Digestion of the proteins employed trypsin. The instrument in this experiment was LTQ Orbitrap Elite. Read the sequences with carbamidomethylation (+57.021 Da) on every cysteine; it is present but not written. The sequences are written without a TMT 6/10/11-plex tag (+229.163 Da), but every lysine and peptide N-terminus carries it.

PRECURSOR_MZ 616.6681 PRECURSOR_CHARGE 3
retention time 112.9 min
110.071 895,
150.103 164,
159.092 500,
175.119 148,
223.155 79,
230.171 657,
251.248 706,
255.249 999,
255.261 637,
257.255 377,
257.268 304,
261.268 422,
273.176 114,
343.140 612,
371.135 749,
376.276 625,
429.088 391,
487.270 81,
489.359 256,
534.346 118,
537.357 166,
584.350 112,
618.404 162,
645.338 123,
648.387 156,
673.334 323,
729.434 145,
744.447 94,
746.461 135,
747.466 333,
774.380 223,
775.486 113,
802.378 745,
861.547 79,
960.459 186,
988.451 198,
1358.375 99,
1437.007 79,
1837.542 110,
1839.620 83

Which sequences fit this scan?
1. QEGEEWVLNGTK (confident)

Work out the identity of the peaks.
- b5+, 802.378
- cleaved tag, 230.171
- y1+, 376.276
- immonium W, 159.092
- b4+, 673.334
- a5+, 774.380
- b6+, 988.451
- a6+, 960.459
- y4+, 648.387
- a4+, 645.338
- y3+, 534.346
- y5-NH3+, 744.447
- b2+, 487.270